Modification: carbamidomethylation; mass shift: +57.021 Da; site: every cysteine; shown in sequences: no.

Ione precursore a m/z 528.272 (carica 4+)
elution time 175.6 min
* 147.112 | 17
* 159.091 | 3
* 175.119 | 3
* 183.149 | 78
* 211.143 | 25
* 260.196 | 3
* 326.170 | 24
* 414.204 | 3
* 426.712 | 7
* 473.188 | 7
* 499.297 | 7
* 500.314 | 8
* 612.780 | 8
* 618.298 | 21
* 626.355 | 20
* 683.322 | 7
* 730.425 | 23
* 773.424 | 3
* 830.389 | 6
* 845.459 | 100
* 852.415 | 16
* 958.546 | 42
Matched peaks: y1 +R = 175.119, y5 = 618.298, y7 +PH = 852.415, y7 2+ = 426.712, y10 2+ +GWE = 612.780, b4 = 414.204, b6 +LV = 626.355, b7 +F = 773.424, immonium W = 159.091
Peptide call: RGEALVFLGWEPHPMNTR
How sure: 45%
Other candidates: RGEAIVFLGWEPHPMNTR - 45%
Leucine and isoleucine cannot be told apart here.
Likely also present: PLDLDEIIK, 2+, precursor 528.30. Ions: y1 = 147.112, b2 = 211.143, y2 = 260.196, b3 = 326.170, b6 = 683.322, y6 = 730.425, y7 = 845.459, y8 = 958.546

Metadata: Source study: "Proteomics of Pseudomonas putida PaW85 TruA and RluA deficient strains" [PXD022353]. Taxon: Pseudomonas putida KT2440. Conditions of this sample: strain: PaW85 (KT2440 isogenic); material: whole cells; genotype: truA deletion; medium: M9 glucose + casamino acids; time: mid-log phase. The proteins had been digested by trypsin. Acquisition instrument: LTQ Orbitrap XL.